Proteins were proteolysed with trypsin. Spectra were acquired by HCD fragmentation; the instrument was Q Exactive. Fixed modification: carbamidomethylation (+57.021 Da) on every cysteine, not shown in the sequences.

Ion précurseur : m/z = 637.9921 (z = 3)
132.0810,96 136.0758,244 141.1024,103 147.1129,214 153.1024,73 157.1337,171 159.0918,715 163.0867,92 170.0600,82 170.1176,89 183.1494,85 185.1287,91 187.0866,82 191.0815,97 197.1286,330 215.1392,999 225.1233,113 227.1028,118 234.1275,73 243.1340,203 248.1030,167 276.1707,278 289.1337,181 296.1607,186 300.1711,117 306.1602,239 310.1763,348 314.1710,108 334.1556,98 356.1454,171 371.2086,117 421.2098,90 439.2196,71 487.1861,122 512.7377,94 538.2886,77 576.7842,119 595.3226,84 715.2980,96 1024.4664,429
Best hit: EIALWFKPEEMVEYK 99%
Molecular formula: C91H134N18O25S
Calculated monoisotopic mass: 1910.9488 Da
Precursor neutral mass: 1910.954 Da
Order not fixed by the main ion series: E1-I2, L4-F6, P8-M11
Marked peaks: 136.0758 is imm(Y); 147.1129 is y1; 157.1337 is int IA-CO; 159.0918 is imm(W); 185.1287 is int IA; 215.1392 is a2; 225.1233 is b2-H2O; 227.1028 is int PE; 243.1340 is b2; 276.1707 is int FK; 296.1607 is b3-H2O; 300.1711 is int LW; 306.1602 is int WF-CO; 310.1763 is y2; 314.1710 is b3; 334.1556 is int WF; 356.1454 is int PEE; 371.2086 is int ALW; 421.2098 is y3-H2O; 439.2196 is y3; 487.1861 is int PEEM; 512.7377 is y8^2; 538.2886 is y4; 576.7842 is y9^2; 595.3226 is b5-H2O; 715.2980 is int PEEMVE; 1024.4664 is y8